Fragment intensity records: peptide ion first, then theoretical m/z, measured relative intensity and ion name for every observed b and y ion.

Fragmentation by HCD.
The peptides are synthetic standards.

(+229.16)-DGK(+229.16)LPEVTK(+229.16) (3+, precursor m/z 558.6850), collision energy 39
345.197 100 b1
376.276 19 y1
380.242 9 b3 2+
401.747 3 y5 2+
402.219 1 b2
436.784 17 b4 2+
458.289 3 y6 2+
477.323 18 y2
485.310 2 b5 2+
549.832 22 b6 2+
576.392 15 y3
599.366 7 b7 2+
636.918 1 y7 2+
649.890 3 b8 2+
665.429 56 y8 2+
705.434 5 y4
759.477 50 b3
802.487 27 y5
872.561 2 b4
915.571 4 y6

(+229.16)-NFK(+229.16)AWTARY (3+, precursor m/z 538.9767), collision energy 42
182.081 21 y1
338.182 7 y2
344.213 44 b1
409.219 13 y3
424.773 58 b3 2+
460.292 100 b4 2+
491.282 27 b2
510.267 16 y4
553.332 64 b5 2+
562.824 11 y7 2+
603.855 64 b6 2+
636.359 18 y8 2+
639.374 46 b7 2+
696.346 22 y5
767.383 32 y6
919.577 6 b4

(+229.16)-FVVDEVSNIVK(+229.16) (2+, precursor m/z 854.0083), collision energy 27
376.276 100 y1
377.239 56 b1
475.344 54 y2
476.307 59 b2
575.375 47 b3
588.428 15 y3
690.402 97 b4
702.471 14 y4
789.503 51 y5
819.445 41 b5
888.572 26 y6
918.513 36 b6
1005.545 9 b7
1017.614 53 y7
1119.588 12 b8
1132.641 29 y8
1231.710 26 y9
1232.672 37 b9
1330.778 14 y10
1331.741 35 b10

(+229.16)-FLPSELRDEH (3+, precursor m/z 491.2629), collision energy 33
156.077 66 y1
285.119 16 y2
335.169 48 y5 2+
377.239 49 b1
399.691 2 y6 2+
400.146 4 y3
443.207 1 y7 2+
490.323 90 b2
491.733 23 y8 2+
536.821 11 b7 2+
548.275 6 y9 2+
556.247 8 y4
587.375 1 b3
594.335 100 b8 2+
658.856 83 b9 2+
669.331 15 y5
674.407 11 b4
798.374 8 y6
803.450 23 b5
885.406 15 y7
916.534 2 b6
982.459 17 y8
1095.543 1 y9

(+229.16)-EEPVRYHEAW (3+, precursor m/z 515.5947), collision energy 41
205.097 41 y1
276.134 12 y2
359.213 30 b1
420.742 91 b5 2+
488.255 81 b2
502.274 30 b6 2+
570.804 100 b7 2+
585.308 13 b3
635.325 38 b8 2+
670.843 3 b9 2+
684.377 20 b4
840.478 3 b5
1003.541 7 b6

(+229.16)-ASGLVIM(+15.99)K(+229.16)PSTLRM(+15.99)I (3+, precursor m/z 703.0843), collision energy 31
301.207 33 b1
637.899 100 b8 2+
657.413 33 b5